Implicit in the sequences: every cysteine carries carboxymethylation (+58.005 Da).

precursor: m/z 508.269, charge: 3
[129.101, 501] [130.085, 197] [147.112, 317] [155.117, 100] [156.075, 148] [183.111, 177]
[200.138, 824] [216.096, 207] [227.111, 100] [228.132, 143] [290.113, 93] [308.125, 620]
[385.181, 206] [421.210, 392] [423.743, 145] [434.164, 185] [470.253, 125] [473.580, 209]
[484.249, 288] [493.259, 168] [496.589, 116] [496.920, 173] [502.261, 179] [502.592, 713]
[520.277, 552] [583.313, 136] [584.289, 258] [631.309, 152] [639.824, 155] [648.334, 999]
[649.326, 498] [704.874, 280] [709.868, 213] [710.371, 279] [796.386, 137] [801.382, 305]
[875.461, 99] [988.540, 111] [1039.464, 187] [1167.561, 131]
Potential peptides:
* NLKKENFEVLCK 99%
Modifications: only the fixed ones
Backbone bonds with an ion: 10 of 11
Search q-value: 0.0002
Protein: Serotransferrin (TF, Q29443)
Location: 579-590
Precursor neutral mass: 1521.785 Da
Fragment annotation: 129.101 y1-H2O; 130.085 y1-NH3; 147.112 y1; 200.138 a2; 228.132 b2; 290.113 y2-H2O; 308.125 y2; 421.210 y3; 470.253 y11+++; 493.259 b8-H2O++; 502.261 b8++; 502.592 p-NH3+++; 520.277 y4; 584.289 y9++; 631.309 y5-H2O; 639.824 y10-NH3++; 648.334 y10++; 649.326 y5; 704.874 y11++; 710.371 b6-NH3; 796.386 y6; 1039.464 y8; 1167.561 y9

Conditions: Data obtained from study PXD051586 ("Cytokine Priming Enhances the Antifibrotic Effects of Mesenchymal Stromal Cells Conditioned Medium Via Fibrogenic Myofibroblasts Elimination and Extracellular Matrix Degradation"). The sample was sourced from Homo sapiens. The sample: strain: adipose-derived mesenchymal stromal cells; material: conditioned medium; treatment: none (resting); extract: proteins retained on 3 kDa filter. Protease for the digest: trypsin. The instrument used was Orbitrap Fusion.